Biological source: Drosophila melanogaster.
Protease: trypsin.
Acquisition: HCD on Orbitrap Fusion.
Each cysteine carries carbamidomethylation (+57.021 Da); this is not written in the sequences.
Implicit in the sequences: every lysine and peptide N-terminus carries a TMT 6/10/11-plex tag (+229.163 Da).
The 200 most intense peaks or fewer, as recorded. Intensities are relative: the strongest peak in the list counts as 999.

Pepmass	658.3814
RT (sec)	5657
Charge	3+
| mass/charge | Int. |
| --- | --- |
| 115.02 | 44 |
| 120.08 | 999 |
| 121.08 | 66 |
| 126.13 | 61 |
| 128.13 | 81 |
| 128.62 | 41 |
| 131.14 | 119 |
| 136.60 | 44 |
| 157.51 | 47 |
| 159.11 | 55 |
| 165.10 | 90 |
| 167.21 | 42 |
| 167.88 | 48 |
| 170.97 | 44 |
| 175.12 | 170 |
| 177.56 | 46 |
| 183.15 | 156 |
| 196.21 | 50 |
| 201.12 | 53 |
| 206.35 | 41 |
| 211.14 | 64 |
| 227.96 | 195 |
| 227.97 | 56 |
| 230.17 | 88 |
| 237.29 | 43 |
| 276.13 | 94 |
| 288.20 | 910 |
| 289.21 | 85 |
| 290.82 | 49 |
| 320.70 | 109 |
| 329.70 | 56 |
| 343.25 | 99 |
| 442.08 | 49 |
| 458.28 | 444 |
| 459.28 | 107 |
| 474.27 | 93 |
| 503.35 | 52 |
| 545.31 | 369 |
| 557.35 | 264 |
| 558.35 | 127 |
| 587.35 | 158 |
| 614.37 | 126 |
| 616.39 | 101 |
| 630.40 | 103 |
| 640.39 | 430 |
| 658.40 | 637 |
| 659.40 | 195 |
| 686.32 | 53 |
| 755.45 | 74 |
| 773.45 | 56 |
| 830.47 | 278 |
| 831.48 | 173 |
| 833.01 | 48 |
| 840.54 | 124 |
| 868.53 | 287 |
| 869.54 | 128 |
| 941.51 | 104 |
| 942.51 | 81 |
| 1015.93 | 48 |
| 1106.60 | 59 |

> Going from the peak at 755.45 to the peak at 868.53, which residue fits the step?
The residue matching the gap of 113.08 is leucine or isoleucine (L/I), residue mass 113.08.

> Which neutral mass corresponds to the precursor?
That works out to 1972.122 Da: (m/z − 1.00728) × 3.

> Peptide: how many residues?
Its length is 16 residues.

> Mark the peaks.
- 120.08: F immonium
- 288.20: y2
- 458.28: b2
- 640.39: b4-H2O
- 868.53: b6
- 830.47: y8
- 557.35: b3
- 831.48: y8 M+1
- 175.12: y1
- 587.35: y5
- 183.15: internal PI-CO
- 869.54: b6 M+1
- 558.35: b3 M+1
- 840.54: a6
- 131.14: tag reporter
- 459.28: b2 M+1
- 941.51: y9-NH3
- 343.25: b1
- 276.13: internal FQ
- 474.27: y4
- 230.17: whole tag
- 289.21: y2 M+1
- 942.51: y9-NH3 M+1
- 128.13: tag reporter
- 755.45: b5
- 121.08: F immonium M+1
- 211.14: internal PI
- 126.13: tag reporter
- 773.45: y7
- 201.12: internal VT

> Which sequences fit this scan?
IDVTPIFQGSVLADIR (prob. 99%)

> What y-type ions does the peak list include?
y1, y2, y4, y5, y7 and y8.